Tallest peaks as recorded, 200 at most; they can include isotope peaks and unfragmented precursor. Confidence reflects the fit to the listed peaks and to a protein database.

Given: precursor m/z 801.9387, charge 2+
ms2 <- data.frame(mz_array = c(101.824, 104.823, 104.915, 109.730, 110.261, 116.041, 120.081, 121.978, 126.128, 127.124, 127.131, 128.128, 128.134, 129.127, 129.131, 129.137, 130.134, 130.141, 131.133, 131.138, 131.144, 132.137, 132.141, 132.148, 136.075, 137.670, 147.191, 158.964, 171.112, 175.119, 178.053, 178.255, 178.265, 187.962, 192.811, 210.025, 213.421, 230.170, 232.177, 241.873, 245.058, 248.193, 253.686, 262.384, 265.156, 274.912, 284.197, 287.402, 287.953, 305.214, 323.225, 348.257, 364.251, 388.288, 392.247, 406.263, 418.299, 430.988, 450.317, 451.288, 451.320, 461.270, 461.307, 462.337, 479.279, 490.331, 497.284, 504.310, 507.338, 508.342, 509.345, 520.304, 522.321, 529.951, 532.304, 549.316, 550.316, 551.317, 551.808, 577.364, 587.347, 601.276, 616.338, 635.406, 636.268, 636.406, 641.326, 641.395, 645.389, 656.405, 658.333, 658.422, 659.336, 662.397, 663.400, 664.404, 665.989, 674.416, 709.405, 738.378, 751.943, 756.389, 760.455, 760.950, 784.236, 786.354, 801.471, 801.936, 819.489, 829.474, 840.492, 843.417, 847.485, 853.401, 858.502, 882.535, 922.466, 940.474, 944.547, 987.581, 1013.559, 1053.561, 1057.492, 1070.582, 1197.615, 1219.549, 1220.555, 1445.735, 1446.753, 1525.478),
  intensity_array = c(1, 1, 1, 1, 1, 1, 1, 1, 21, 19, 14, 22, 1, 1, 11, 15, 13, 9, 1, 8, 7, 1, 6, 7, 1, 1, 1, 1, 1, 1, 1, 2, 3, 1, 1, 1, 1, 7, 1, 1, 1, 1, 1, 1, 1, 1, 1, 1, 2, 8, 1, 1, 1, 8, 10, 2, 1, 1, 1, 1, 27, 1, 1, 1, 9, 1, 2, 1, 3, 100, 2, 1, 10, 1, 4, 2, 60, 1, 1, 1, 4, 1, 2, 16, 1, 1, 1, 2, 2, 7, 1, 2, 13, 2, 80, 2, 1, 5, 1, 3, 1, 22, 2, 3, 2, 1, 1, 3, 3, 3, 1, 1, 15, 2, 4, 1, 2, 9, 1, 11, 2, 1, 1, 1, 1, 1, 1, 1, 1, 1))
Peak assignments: 126.128 is tag reporter, 127.124 is tag reporter, 127.131 is tag reporter, 128.128 is tag reporter, 128.134 is tag reporter, 129.127 is tag reporter, 129.131 is tag reporter, 129.137 is tag reporter, 130.134 is tag reporter, 130.141 is tag reporter, 131.133 is tag reporter, 131.138 is tag reporter, 131.144 is tag reporter, 132.137 is tag reporter, 132.141 is tag reporter, 132.148 is tag reporter, 305.214 is cleaved tag, 364.251 is a1, 392.247 is b1, 451.288 is a2, 451.320 is y1, 461.270 is b2-H2O, 479.279 is b2, 490.331 is y2-H2O, 508.342 is y2, 509.345 is y2 iso1, 522.321 is a3, 532.304 is b3-H2O, 550.316 is b3, 551.317 is b3 iso1, 635.406 is a4, 636.406 is a4 iso1, 641.326 is y3-H2O, 645.389 is b4-H2O, 659.336 is y3, 663.400 is b4, 664.404 is b4 iso1, 738.378 is y4-H2O, 756.389 is y4, 760.455 is b5, 801.936 is parent++, 819.489 is a6, 829.474 is b6-H2O, 843.417 is y5, 847.485 is b6, 922.466 is y6-H2O, 940.474 is y6, 944.547 is b7, 1053.561 is y7
Peptide: (tmtpro)-SSAIPSPC(triox)GK(tmtpro), probability 0.90
Mods: a TMTpro tag on the N-terminus, trioxidation on C8 and a TMTpro tag on K10
Monoisotopic mass: 1601.8580 Da
Explained intensity: 83%
Source protein: Very long-chain specific acyl-CoA dehydrogenase, mitochondrial (Acadvl, P50544)
Location: 231-240
Protein's organism: Mus musculus
Residues the ladder does not order: none

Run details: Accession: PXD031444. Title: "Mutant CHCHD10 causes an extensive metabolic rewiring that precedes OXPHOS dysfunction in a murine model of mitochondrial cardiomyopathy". Species: Mus musculus. Conditions of this sample: material: heart. Peptides were generated by digestion with trypsin. The mass spectrometer used was Orbitrap Fusion Lumos, with HCD as the fragmentation method.